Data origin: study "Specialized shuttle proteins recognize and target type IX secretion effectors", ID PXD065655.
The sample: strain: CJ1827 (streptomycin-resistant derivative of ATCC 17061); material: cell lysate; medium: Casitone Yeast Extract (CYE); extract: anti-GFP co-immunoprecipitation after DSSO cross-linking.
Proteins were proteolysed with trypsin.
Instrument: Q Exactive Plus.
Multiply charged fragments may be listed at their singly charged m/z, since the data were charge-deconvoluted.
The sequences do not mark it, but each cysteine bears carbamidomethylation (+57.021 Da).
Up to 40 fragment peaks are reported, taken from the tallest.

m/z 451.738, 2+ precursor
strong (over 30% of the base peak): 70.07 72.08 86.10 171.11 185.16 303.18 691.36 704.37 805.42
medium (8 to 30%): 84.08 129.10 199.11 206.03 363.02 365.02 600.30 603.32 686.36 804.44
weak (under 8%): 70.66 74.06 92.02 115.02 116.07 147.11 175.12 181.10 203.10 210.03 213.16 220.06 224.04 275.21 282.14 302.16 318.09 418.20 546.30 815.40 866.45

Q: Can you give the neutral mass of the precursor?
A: From (m/z − 1.00728) × 2 we get 901.461 Da.

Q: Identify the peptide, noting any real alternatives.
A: PTTGKDQR
Match probability: 99%

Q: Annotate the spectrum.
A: 175.12: y(1) | 303.18: y(2) | 418.20: y(3) | 546.30: y(4) | 603.32: y(5) | 302.16: y(5)^2+ | 704.37: y(6) | 805.42: y(7) | 199.11: b(2) | 600.30: b(6) | 686.36: y(6)-H2O | 181.10: b(2)-H2O | 282.14: b(3)-H2O | 171.11: a(2) | 203.10: internal TT | 70.07: immonium P | 74.06: immonium T | 84.08: immonium K-NH3

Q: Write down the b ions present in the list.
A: b2 and b6.

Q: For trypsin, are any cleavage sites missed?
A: Count: 1. Location: after K5.

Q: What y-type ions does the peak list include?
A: y1, y2, y3, y4, y5, y6 and y7.

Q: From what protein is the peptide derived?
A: Outer membrane lipoprotein-sorting protein (SAMN05444388_106153, A0A1M5Q2X5), residues 162 to 169.